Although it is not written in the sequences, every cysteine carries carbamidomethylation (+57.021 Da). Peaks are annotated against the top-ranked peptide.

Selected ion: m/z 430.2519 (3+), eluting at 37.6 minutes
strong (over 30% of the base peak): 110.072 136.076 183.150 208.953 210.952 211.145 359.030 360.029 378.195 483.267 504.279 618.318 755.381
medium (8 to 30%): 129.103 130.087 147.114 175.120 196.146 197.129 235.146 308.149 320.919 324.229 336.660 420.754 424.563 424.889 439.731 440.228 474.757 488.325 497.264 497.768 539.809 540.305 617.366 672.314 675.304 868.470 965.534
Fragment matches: {"y1": 175.120, "y4": 504.279, "y5": 618.318, "y6": 755.381, "y6^2": 378.195, "y7": 868.470, "y8": 965.534, "y8^2": 483.267, "y9^2": 539.809, "b2": 211.145, "b3": 324.229, "y8-NH3^2": 474.757, "a2": 183.150, "imm H": 110.072}
Best match: PIIPIHNSLER
Estimated confidence: 99%
Mods: none
Calculated monoisotopic mass: 1287.7299 Da
Intensity explained: 50%
Observed mass: 1287.734 Da

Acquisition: The sample was taken from Homo sapiens. The technique used to fragment the peptides was HCD.